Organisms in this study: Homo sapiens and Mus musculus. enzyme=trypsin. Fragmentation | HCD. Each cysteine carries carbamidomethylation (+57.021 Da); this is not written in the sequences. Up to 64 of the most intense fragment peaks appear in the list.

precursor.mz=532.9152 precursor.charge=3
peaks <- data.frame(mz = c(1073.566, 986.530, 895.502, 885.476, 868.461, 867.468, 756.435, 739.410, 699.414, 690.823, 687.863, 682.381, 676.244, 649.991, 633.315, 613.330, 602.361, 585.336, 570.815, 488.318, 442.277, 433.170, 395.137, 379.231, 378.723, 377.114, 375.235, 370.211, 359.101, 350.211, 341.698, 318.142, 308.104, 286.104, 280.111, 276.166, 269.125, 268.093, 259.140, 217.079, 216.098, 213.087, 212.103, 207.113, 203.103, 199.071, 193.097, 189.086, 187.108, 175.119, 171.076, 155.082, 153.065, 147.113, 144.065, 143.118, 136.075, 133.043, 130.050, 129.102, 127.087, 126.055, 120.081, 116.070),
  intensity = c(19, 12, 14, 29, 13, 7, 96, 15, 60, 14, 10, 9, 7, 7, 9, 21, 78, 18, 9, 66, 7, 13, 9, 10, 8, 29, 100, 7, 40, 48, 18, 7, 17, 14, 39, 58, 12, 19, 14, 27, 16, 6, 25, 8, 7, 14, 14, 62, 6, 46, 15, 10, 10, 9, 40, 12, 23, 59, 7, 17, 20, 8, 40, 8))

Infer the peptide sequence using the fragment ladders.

Precursor (3+) at m/z 532.9152: neutral mass 1595.724 Da.

The y ladder begins at 19.018 (water plus a proton) and is read from the C-terminus:
y1 175.119: +156.101 = R
y2 276.166: +101.047 = T
y3 375.235: +99.069 = V
y4 488.318: +113.083 = L/I
y5 602.361: +114.043 = N
y6 699.414: +97.053 = P
y7 756.435: +57.021 = G
y8 885.476: +129.041 = E
y9 986.530: +101.054 = T
y10 1073.566: +87.036 = S
Mass difference, last y ion to MH+: 523.17 = an open gap

b series, N-terminal residue first, counted from a proton (1.007):
b2 217.079: +216.072 = a mass that would fit D + T, or E + S
b3 377.114: +160.035 = C(+57.02)

Joining the ladders at b 377.114 and y 1073.566: 147.06 = F

These steps get as far as [216.072]CFSTEGPNLVTR, leaving the gaps open. I and L are not distinguished.

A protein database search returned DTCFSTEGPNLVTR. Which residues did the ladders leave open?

216.072 = DT (calculated 216.075)
The peptide's calculated mass is 1595.725 Da.

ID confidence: 0.99
Ion assignments: 120.081 = imm F | 127.087 = internal GP-CO | 133.043 = imm C(cam) | 155.082 = internal GP | 175.119 = y1 | 189.086 = a2 | 199.071 = b2-H2O | 212.103 = internal PN | 217.079 = b2 | 259.140 = y2-NH3 | 269.125 = internal GPN | 276.166 = y2 | 280.111 = internal CF-CO | 308.104 = internal CF | 341.698 = y6-NH3 2+ | 350.211 = y6 2+ | 359.101 = b3-H2O | 370.211 = y7-NH3 2+ | 375.235 = y3 | 377.114 = b3 | 378.723 = y7 2+ | 395.137 = internal CFS | 488.318 = y4 | 585.336 = y5-NH3 | 602.361 = y5 | 682.381 = y6-NH3 | 699.414 = y6 | 739.410 = y7-NH3 | 756.435 = y7 | 867.468 = y8-H2O | 885.476 = y8 | 986.530 = y9 | 1073.566 = y10